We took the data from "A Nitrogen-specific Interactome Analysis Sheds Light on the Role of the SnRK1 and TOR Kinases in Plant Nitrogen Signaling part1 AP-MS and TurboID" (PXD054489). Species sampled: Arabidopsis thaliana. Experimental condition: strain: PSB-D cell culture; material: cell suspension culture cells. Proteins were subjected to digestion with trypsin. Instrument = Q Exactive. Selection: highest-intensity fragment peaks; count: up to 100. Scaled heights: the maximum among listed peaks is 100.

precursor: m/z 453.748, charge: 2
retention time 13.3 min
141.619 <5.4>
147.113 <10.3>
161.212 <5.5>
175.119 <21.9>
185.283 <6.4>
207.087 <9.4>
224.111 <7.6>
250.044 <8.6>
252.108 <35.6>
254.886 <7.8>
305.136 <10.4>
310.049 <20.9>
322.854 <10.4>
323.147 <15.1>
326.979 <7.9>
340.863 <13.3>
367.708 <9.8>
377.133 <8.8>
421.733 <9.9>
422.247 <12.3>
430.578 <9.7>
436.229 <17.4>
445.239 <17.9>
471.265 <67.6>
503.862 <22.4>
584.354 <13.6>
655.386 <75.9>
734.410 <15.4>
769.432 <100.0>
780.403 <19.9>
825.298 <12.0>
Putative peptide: HNALPAQR (confident)
Chemical formula: C38H63N15O11
Intensity explained: 63%
Backbone bonds with an ion: 5 of 7
Measured neutral mass: 905.481 Da
Stretches of unproven order: P5-Q7
Ion assignments: y(1) = 175.119, y(4) = 471.265, y(5) = 584.354, y(6) = 655.386, y(7) = 769.432, b(2) = 252.108, b(3) = 323.147, b(4) = 436.229, b(3)-18 = 305.136, a(2) = 224.111, precursor-17(2+) = 445.239